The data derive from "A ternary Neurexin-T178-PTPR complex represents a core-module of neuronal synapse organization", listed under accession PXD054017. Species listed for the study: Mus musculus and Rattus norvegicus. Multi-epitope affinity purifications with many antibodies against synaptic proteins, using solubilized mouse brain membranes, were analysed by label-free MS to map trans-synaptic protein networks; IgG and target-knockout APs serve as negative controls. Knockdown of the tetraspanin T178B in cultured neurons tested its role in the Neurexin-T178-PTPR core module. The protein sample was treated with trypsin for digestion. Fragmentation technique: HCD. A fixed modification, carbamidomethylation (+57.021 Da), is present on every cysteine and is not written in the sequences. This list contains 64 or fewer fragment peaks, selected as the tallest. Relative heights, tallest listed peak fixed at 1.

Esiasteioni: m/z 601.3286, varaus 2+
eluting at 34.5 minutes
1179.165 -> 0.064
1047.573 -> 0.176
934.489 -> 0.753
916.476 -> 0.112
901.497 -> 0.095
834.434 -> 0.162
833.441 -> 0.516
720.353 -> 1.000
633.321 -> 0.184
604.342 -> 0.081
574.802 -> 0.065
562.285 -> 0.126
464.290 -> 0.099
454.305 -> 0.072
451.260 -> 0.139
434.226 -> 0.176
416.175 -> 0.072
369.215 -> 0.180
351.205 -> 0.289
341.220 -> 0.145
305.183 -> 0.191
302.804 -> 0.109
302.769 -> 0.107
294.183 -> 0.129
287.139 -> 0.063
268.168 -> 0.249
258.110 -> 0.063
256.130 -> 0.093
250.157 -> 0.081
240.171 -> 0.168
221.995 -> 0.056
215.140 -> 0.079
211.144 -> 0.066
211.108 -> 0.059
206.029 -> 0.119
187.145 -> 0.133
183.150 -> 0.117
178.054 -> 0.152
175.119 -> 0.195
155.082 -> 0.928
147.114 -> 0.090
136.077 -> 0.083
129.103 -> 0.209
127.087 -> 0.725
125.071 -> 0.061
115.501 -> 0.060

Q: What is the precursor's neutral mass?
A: (m/z − 1.00728) × 2 = 1200.643 Da.

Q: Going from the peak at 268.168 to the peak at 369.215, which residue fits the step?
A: The spacing comes out at 101.047. That corresponds to threonine (T), residue mass 101.048.

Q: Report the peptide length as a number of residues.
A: 12 residues long.

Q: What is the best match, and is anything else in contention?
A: GPLTISAQESAK - confident, 99%

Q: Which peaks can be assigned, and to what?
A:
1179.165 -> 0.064 ?
1047.573 -> 0.176 y10+
934.489 -> 0.753 y9+
916.476 -> 0.112 y9-H2O+
901.497 -> 0.095 ?
834.434 -> 0.162 ?
833.441 -> 0.516 y8+
720.353 -> 1.000 y7+
633.321 -> 0.184 y6+
604.342 -> 0.081 ?
574.802 -> 0.065 ?
562.285 -> 0.126 y5+
464.290 -> 0.099 b5-H2O+
454.305 -> 0.072 ?
451.260 -> 0.139 ?
434.226 -> 0.176 y4+
416.175 -> 0.072 ?
369.215 -> 0.180 b4+
351.205 -> 0.289 b4-H2O+
341.220 -> 0.145 a4+
305.183 -> 0.191 y3+
302.804 -> 0.109 ?
302.769 -> 0.107 ?
294.183 -> 0.129 ?
287.139 -> 0.063 SAQ internal
268.168 -> 0.249 b3+
258.110 -> 0.063 QE internal
256.130 -> 0.093 ?
250.157 -> 0.081 b3-H2O+
240.171 -> 0.168 a3+
221.995 -> 0.056 ?
215.140 -> 0.079 LT internal
211.144 -> 0.066 PL internal
211.108 -> 0.059 ?
206.029 -> 0.119 ?
187.145 -> 0.133 LT-CO internal
183.150 -> 0.117 PL-CO internal
178.054 -> 0.152 ?
175.119 -> 0.195 ?
155.082 -> 0.928 b2+
147.114 -> 0.090 y1+
136.077 -> 0.083 ?
129.103 -> 0.209 y1-H2O+
127.087 -> 0.725 a2+
125.071 -> 0.061 ?
115.501 -> 0.060 ?

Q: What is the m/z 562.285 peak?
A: That's y5+ at m/z 562.285, in other words the last 5 residues (QESAK), charge 1+.

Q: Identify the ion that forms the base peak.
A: The ion at m/z 720.353 is y7+, corresponding to the last 7 residues (SAQESAK), charge 1+.

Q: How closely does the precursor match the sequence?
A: The deviation from the calculated m/z of 601.3248 is +6.3 ppm.